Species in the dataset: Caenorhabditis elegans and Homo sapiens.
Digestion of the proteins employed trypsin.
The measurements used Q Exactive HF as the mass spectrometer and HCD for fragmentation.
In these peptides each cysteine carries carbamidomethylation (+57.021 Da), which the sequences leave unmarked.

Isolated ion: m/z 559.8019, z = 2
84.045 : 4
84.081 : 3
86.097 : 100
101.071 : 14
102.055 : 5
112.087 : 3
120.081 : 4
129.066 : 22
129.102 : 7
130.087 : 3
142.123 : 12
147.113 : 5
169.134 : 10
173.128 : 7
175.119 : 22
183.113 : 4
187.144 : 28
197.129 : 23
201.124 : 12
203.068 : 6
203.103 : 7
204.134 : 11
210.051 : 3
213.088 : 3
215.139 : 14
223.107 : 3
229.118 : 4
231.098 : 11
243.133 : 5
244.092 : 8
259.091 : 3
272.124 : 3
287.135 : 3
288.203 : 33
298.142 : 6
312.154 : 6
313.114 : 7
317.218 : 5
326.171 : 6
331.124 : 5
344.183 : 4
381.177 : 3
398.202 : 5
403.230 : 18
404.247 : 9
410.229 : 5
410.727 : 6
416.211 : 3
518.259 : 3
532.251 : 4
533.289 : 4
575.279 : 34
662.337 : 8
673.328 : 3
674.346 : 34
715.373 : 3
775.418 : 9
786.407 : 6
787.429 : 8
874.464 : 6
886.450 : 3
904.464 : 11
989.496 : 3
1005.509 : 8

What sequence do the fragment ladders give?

The 2+ precursor ion, m/z 559.8019, has neutral mass 1117.589 Da.

y series, read from the C-terminus, starting from water plus a proton (19.018):
y1 147.113: +128.095 = K
y2 204.134: +57.021 = G
y3 317.218: +113.084 = L/I
y4 404.247: +87.029 = S
y5 533.289: +129.042 = E
y6 662.337: +129.048 = E
y7 775.418: +113.081 = L/I
y8 904.464: +129.046 = E
y9 1005.509: +101.045 = T
Subtracting the last y ion from MH+: 113.09 = L/I

Stepping through the b ions from the N-terminus, beginning from a proton (1.007):
b2 215.139: +214.132 = tentatively L/I + T, order unknown
b3 344.183: +129.044 = E

The peptide matched here is ITELEESIGK; its mass is calculated as 1117.587 Da. Telling L from I takes more than these masses.

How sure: 99%
Matched peaks: 84.045 (E-H2O immonium), 84.081 (K-NH3 immonium), 86.097 (L/I immonium), 102.055 (E immonium), 129.102 (y1-H2O), 130.087 (y1-NH3), 147.113 (y1), 187.144 (a2), 197.129 (b2-H2O), 204.134 (y2), 215.139 (b2), 317.218 (y3), 326.171 (b3-H2O), 344.183 (b3), 404.247 (y4), 533.289 (y5), 662.337 (y6), 775.418 (y7), 886.450 (y8-H2O), 904.464 (y8), 1005.509 (y9)